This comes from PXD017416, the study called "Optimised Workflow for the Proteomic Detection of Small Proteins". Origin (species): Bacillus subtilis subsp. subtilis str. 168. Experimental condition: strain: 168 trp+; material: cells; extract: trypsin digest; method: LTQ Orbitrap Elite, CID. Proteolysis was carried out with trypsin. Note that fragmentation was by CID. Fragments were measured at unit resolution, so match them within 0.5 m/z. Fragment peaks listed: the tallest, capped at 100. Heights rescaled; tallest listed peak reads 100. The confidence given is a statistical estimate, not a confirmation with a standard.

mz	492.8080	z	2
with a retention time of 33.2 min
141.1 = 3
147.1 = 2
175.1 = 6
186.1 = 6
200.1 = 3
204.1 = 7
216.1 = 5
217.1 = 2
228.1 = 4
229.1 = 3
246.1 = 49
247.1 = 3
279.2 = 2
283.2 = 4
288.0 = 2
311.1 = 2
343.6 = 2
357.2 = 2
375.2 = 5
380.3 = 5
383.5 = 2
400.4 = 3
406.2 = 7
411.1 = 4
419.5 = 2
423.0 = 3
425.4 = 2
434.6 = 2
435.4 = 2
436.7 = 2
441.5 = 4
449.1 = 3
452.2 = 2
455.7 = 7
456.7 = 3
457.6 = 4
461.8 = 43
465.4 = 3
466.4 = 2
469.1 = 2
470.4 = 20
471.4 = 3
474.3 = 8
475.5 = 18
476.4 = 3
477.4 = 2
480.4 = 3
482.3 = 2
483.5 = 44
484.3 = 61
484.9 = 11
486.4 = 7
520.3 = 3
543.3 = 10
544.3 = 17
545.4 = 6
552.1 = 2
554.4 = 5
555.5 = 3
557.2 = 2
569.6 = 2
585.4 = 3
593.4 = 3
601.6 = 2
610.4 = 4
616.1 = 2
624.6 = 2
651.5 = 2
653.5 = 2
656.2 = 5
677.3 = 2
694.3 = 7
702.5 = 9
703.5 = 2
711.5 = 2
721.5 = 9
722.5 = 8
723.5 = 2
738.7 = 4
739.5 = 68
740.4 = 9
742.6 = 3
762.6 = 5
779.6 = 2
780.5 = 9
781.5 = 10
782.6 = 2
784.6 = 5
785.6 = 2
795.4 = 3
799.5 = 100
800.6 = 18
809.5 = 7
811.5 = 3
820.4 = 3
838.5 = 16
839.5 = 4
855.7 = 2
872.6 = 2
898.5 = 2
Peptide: [Carbamidomethyl]-KPTLIEVK (85%); K[Carbamidomethyl]PTLIEVK (5%)
Same sequence; the site is what is uncertain.
PTMs: carbamidomethylation on the N-terminus
Molecular formula: C45H81N11O13
Monoisotopic mass: 983.6015 Da
Matched intensity: 51%
From protein: Transketolase (tkt, P45694)
Species: Bacillus subtilis
Fragment matches (best match): 147.1 y1; 186.1 b1; 246.1 y2; 283.2 b2; 357.2 y3-H2O; 375.2 y3; 470.4 y4-H2O; 484.3 precursor-H2O++; 593.4 b5-NH3; 610.4 b5; 702.5 y6; 703.5 y6 13C; 721.5 b6-H2O; 739.5 b6; 740.4 b6 13C; 781.5 y7-H2O; 782.6 y7-H2O 13C; 799.5 y7; 800.6 y7 13C; 838.5 b7; 839.5 b7 13C